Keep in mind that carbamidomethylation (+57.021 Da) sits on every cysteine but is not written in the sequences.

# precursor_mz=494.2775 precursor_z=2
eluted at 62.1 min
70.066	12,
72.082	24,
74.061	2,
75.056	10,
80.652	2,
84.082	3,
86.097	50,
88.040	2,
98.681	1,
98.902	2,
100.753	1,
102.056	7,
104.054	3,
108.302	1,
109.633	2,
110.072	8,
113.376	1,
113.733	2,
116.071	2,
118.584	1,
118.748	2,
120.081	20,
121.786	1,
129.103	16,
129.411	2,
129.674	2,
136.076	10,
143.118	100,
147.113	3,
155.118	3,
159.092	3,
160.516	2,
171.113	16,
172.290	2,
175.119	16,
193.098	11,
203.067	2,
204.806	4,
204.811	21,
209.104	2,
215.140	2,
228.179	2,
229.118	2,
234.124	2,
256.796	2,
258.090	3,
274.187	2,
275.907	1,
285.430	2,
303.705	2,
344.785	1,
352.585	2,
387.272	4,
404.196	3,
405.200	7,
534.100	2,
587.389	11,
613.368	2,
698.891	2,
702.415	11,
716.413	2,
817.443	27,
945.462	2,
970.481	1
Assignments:
- 175.119: y1 +R
- 274.187: y2 +V
- 387.272: y3 +L
- 587.389: y5 +SL
- 702.415: y6 +D
- 817.443: y7 +D
- 171.113: b2 +GI
- 143.118: a2
- 203.067: internal-DS
- 229.118: internal-ID
- 72.082: imm V
- 86.097: imm L/I
- 88.040: imm D
Interpretation: GIDDSLLVR (almost certain, 99%)
Chemical formula: C42H74N12O15; Calculated monoisotopic mass: 986.5397 Da; Precursor error: +0.8 ppm; Bond coverage: 6 of 8; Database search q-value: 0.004; Observed mass: 986.540 Da

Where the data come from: Enzyme: trypsin. Measured on Q Exactive.